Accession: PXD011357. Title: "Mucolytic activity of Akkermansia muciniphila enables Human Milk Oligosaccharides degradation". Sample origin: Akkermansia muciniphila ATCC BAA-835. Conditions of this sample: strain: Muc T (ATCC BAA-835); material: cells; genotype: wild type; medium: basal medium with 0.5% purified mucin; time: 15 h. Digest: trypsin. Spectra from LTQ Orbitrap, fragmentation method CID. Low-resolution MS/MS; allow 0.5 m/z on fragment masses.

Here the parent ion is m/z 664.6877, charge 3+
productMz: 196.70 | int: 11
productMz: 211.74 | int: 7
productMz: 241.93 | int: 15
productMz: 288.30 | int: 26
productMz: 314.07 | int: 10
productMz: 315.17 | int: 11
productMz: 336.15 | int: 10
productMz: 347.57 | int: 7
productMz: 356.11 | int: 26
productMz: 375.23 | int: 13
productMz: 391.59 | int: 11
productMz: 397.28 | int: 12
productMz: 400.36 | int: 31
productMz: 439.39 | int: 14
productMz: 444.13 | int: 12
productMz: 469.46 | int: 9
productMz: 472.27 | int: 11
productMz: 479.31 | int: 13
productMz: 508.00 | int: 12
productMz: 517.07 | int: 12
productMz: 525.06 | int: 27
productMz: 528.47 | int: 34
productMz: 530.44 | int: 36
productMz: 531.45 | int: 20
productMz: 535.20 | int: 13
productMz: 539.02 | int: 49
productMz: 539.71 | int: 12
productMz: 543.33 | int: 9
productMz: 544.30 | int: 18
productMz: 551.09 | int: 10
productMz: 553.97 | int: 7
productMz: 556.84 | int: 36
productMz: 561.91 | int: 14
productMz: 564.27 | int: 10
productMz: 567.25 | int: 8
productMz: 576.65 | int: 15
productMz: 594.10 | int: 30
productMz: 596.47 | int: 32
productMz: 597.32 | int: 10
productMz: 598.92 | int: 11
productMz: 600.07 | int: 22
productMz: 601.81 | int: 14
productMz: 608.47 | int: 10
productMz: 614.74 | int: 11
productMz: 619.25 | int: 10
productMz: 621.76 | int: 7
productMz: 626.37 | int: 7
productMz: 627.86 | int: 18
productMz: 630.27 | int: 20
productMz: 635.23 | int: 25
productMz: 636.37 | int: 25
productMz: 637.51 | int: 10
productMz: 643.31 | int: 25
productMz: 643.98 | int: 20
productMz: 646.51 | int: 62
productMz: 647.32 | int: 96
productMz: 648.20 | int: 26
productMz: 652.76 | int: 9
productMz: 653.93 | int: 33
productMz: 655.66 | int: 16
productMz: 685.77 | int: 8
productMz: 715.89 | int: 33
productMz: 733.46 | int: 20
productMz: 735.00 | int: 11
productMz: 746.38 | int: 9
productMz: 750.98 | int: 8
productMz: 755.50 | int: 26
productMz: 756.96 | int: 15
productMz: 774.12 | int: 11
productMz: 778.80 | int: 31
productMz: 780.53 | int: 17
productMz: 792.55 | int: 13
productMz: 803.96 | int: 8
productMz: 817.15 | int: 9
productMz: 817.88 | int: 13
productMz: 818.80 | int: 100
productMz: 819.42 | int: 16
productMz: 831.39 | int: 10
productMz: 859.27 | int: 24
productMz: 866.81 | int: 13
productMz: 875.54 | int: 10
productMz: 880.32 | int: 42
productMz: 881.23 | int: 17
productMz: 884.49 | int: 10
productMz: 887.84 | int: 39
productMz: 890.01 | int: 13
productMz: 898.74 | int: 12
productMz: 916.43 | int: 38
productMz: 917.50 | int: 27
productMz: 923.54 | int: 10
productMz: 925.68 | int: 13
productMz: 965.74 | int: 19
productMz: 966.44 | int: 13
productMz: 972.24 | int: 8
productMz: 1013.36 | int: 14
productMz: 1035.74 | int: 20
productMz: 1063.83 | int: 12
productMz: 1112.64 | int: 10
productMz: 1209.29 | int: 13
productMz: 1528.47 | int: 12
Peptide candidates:
  GGQLFEGKVPVFDTVAEAK: 99%
Molecular formula: C91H142N22O28; Precursor mass error: +2.4 ppm; Matched intensity: 27%; Cleavages seen: 10 of 18; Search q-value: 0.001; Protein: Succinate--CoA ligase [ADP-forming] subunit alpha (sucD, B2UMH4); Neutral mass: 1991.041 Da; Order not fixed by the main ion series: G1-Q3, F5-G7, K8-V9, D13-T14, V15-E17
Labelled peaks:
mz,ion
818.80,y15(2+)
539.02,y10(2+)
880.32,y8
887.84,b17(2+)
916.43,b9
556.84,b11(2+)
778.80,b15-H2O(2+)
917.50,b9 M+1
356.11,b4
630.27,b12(2+)
733.46,y7
881.23,y8 M+1
1013.36,b10
517.07,y5
923.54,b18(2+)
875.54,y16(2+)
1112.64,b11
652.76,y12(2+)